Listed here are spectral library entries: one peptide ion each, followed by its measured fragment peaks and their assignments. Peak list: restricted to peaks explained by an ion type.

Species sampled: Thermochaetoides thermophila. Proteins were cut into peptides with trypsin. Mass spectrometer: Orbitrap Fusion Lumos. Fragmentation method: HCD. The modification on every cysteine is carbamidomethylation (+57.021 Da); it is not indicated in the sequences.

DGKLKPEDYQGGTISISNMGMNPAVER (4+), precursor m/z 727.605
183.113 4 int. IS-H2O
201.123 7 int. IS
202.082 5 int. SN
212.103 4 int. NP
227.102 5 int. PE
246.090 5 int. NM
283.140 6 b3-H2O
286.163 12 y5^2
301.150 5 b3
304.161 10 y2
342.130 5 int. PED
396.223 6 b4-H2O
403.230 7 y3
414.234 14 b4
474.267 12 y4
530.601 4 b15^3
542.329 8 b5
554.293 4 y5-NH3
571.319 70 y5
587.789 6 b10^2
633.249 6 int. PEDYQ
644.810 4 b12^2
668.337 4 y6-NH3
685.362 37 y6
686.327 9 b13-H2O^2
686.831 12 b13-H2O^2 M+1
695.334 20 b13^2
742.873 8 b14-H2O^2
751.875 8 b14^2
786.389 15 b15-H2O^2
795.392 9 b15^2
816.404 22 y7
856.399 3 y8-NH3
873.423 100 y8
883.459 4 b8
886.447 5 b17-H2O^2
886.947 7 b17-H2O^2 M+1
952.470 7 b18^2
1004.464 16 y9
1118.507 14 y10
1174.570 8 b10
1205.538 16 y11
Match probability: 99%

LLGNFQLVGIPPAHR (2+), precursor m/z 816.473
199.181 8 a2
227.175 6 b2
381.214 39 b4-NH3
480.268 7 y4
560.291 11 y5-NH3
577.321 100 y5
656.341 8 b6-NH3
690.404 8 y6
747.426 56 y7
846.494 40 y8
959.578 29 y9
1087.637 17 y10
1234.703 7 y11
Match probability: 99%